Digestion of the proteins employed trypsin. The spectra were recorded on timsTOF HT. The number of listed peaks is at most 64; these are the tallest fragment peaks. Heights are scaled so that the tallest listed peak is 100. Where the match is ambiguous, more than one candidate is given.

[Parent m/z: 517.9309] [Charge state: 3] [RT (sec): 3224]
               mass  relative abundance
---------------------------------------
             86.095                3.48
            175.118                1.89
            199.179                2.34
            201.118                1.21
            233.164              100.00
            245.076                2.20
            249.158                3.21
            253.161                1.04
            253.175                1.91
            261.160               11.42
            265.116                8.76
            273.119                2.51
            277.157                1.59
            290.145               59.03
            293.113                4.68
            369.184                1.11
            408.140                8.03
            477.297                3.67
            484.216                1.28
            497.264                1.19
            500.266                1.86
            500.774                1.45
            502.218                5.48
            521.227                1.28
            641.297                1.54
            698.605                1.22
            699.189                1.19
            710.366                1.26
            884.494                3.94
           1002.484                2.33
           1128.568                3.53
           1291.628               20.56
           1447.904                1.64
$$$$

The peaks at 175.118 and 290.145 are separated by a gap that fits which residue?
The interval measures 115.027 and matches aspartate (D), residue mass 115.027.

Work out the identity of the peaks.
175.12 is y1; 290.15 is y2; 502.22 is y4; 884.49 is y7; 500.27 is y8^2+; 1128.57 is y9; 1291.63 is y10; 261.16 is b2; 273.12 is y2-17; 484.22 is y4-18; 641.30 is y5-17; 233.16 is a2; 245.08 is int. ED; 249.16 is int. IY-28; 265.12 is int. YE-28; 277.16 is int. IY; 293.11 is int. YE; 408.14 is int. YED; 521.23 is int. IYED; 86.10 is immonium L/I

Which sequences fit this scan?
FIYEDLIRPDDR, probability 99%

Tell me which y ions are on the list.
y1, y2, y4, y7, y8, y9 and y10.